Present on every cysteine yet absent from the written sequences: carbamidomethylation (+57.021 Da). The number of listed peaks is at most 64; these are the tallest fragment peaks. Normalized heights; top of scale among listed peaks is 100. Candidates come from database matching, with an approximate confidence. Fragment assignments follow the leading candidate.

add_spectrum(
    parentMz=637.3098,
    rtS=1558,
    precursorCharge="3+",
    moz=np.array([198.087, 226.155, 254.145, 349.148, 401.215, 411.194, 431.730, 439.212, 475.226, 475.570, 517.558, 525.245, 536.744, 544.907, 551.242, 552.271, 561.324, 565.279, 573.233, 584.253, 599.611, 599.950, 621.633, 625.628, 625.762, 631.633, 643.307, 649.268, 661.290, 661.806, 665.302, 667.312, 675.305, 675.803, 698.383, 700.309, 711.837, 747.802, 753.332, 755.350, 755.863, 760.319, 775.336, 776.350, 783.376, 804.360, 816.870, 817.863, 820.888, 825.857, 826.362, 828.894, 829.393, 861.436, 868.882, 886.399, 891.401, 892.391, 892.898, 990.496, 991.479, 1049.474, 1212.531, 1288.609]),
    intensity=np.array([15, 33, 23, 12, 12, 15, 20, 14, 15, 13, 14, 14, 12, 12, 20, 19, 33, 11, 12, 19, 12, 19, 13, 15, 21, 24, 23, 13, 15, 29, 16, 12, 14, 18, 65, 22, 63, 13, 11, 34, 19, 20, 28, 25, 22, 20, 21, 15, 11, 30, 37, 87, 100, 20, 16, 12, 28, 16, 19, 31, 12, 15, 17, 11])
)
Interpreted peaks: 561.324 [y5], 698.383 [y6 +H], 861.436 [y7 +Y], 990.496 [y8 +E], 643.307 [y11++ +GTH], 711.837 [y12++ +H], 755.350 [y13++ +S], 828.894 [y14++ +F], 254.145 [b2 +(+26)-LN], 401.215 [b3 +F], 783.376 [b7], 1049.474 [b9 +HE], 525.245 [b9++], 1212.531 [b10 +Y], 675.305 [b11++ +H], 775.336 [b13++ +AE], 825.857 [b14++ +T], 665.302 [b6-NH3], 816.870 [b14-H2O++], 226.155 [a2], 631.633 [prec-NH3+++], 349.148 [NFS internal], 675.803 [b11++ isotope], 826.362 [b14++ isotope], 829.393 [y14++ isotope]
Peptide call: (+26)-LNFSHGTHEYHAETIK, 0.90
Calculated mass: 1908.9119 Da | Precursor error: -2.2 ppm | Share of listed intensity explained: 56% | Bond coverage: 11 of 15 | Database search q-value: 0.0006 | Precursor neutral mass: 1908.908 Da | Order not fixed by the main ion series: L1-N2, G6-T7, A12-E13, I15-K16

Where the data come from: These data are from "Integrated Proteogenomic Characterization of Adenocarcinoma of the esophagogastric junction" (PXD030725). The sample comes from Homo sapiens. Conditions of this sample: material: esophagogastric junction tissue. Peptides were generated by digestion with trypsin. Note that the instrument was autoflex.